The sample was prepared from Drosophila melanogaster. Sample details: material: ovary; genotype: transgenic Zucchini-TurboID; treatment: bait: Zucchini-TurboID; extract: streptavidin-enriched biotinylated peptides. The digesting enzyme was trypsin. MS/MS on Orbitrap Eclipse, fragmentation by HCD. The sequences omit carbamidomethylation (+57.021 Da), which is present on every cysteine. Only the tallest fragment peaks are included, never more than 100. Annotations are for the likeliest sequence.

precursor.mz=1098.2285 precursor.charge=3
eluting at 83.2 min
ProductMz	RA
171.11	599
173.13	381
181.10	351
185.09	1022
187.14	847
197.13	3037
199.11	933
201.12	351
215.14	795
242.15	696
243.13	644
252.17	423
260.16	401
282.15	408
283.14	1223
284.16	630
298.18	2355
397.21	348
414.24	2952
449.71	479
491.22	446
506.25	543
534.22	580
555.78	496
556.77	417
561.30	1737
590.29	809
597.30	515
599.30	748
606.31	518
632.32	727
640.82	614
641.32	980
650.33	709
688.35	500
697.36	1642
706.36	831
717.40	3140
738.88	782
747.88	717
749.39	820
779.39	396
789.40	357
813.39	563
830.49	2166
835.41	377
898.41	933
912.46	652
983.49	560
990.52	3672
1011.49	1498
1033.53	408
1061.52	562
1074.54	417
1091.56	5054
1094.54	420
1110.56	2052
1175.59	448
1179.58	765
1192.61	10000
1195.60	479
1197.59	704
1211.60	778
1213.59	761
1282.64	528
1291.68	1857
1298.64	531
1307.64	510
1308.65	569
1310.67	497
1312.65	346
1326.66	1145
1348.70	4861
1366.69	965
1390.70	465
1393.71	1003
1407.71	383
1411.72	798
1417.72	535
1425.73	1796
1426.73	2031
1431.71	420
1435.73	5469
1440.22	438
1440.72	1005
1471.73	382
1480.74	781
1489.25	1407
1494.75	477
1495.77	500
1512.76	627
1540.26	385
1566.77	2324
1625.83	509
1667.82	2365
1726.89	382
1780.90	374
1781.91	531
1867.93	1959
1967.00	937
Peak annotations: 260.16 (y2 +QL), 414.24 (y4 +PG), 561.30 (y5 +F), 717.40 (y6 +R), 830.49 (y7 +L), 990.52 (y8 +C), 1091.56 (y9 +T), 1192.61 (y10 +T), 1291.68 (y11 +V), 1348.70 (y12 +G), 1435.73 (y13 +S), 1566.77 (y14 +M), 1667.82 (y15 +T), 1780.90 (y16 +L), 1867.93 (y17 +S), 1967.00 (y18 +V), 1440.72 (y26^2+), 1489.25 (y27^2+ +P), 215.14 (b2 +LT), 1213.59 (b11), 1326.66 (b12 +L), 1425.73 (b13 +V), 1512.76 (b14 +S), 1726.89 (b16 +LT), 1366.69 (b25^2+), 1440.22 (b26^2+ +F), 242.15 (y2-H2O), 243.13 (y2-NH3), 397.21 (y4-NH3), 1074.54 (y9-NH3), 1175.59 (y10-NH3), 1417.72 (y13-H2O), 1480.74 (y27-NH3^2+), 197.13 (b2-H2O), 298.18 (b3-H2O), 1494.75 (b14-H2O), 747.88 (b14-H2O^2+), 1431.71 (b26-NH3^2+), 187.14 (a2), 171.11 (internal-TP-CO), 173.13 (internal-SL-CO), 181.10 (internal-TP-H2O), 199.11 (internal-TP), 201.12 (internal-SL), 283.14 (internal-PGQ), 534.22 (internal-PTYGD), 1426.73 (b13 isotope), 1495.77 (b14-H2O isotope), 1781.91 (y16 isotope)
Proposed peptide: LTTPTYGDLNHLVSLTMSGVTTCLRFPGQL - 99%
Modifications: only the fixed ones; Elemental formula: C145H234N38O45S2; Theoretical neutral mass: 3291.6632 Da; Precursor mass error: +0.2 ppm; Share of listed intensity explained: 70%; Backbone bonds with an ion: 20 of 29; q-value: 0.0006; Measured neutral mass: 3291.664 Da